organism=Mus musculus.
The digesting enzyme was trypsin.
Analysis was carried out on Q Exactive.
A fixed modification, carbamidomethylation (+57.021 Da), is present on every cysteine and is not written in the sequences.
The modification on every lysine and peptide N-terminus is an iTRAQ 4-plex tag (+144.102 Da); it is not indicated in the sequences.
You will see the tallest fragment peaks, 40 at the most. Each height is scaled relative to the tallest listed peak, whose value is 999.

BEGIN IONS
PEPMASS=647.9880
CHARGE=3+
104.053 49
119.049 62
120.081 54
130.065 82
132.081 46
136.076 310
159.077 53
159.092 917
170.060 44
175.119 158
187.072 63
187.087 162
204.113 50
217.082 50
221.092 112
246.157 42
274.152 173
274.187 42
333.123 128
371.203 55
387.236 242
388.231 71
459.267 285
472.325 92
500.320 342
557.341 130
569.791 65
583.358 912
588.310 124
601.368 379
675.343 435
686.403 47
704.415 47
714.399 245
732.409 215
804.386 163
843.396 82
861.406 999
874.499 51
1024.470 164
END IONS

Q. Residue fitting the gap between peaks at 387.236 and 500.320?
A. Between the peaks lies a gap of 113.084, matching leucine or isoleucine (L/I), for which the residue mass is 113.084.

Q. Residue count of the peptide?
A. 15 residues in total.

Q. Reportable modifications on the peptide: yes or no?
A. Yes. Modification list: oxidation on W6.

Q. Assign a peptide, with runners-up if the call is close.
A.
* ELLTMW[Oxidation]FGESEANVR (99%)

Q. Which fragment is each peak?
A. y1+ 175.12, y2+ 274.19, y3+ 388.23, y4+ 459.27, y5+ 588.31, y6+ 675.34, y7+ 804.39, y8+ 861.41, b1+ 274.15, b2+ 387.24, b3+ 500.32, b4+ 601.37, b5+ 732.41, y3-NH3+ 371.20, y8-H2O+ 843.40, b4-H2O+ 583.36, b5-H2O+ 714.40, a1+ 246.16, a3+ 472.33, a5+ 704.42, int(GE-CO) 159.08, int(GE) 187.07, int(ES) 217.08, immonium M 104.05, immonium F 120.08, immonium W 159.09

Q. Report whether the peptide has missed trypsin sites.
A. Zero missed sites.

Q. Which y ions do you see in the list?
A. y1, y2, y3, y4, y5, y6, y7 and y8.

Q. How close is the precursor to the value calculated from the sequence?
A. The theoretical value, m/z 647.9881, yields a relative error of -0.1 ppm.